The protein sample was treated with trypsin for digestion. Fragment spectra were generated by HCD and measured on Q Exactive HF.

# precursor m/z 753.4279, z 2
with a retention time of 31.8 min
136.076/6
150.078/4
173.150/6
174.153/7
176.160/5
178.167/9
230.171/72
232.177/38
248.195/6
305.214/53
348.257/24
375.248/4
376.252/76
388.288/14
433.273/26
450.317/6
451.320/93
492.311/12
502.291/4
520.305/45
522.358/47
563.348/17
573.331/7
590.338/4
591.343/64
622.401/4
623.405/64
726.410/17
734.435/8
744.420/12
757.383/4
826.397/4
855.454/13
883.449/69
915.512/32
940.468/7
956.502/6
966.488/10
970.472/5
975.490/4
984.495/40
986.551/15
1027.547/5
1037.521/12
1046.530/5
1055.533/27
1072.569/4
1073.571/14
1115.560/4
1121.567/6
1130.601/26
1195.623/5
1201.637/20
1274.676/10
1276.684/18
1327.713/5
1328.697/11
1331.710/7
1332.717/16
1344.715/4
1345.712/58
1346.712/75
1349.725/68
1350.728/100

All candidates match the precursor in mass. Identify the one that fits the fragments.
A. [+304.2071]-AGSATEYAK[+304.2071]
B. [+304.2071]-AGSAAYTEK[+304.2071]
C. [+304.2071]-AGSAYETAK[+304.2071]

The answer is [+304.2071]-AGSAYETAK[+304.2071], option C.

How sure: 0.99
Peaks accounted for: 136.076 (Imm-Y), 305.214 (whole tag), 348.257 (a1), 376.252 (b1), 433.273 (b2), 451.320 (y1), 492.311 (a3), 502.291 (b3-18), 520.305 (b3), 522.358 (y2), 563.348 (a4), 573.331 (b4-18), 591.343 (b4), 623.405 (y3), 734.435 (y4-18), 744.420 (p-18^2), 855.454 (a6), 883.449 (b6), 915.512 (y5), 956.502 (a7), 966.488 (b7-18), 984.495 (b7), 986.551 (y6), 1037.521 (b8-18), 1055.533 (b8), 1073.571 (y7), 1130.601 (y8)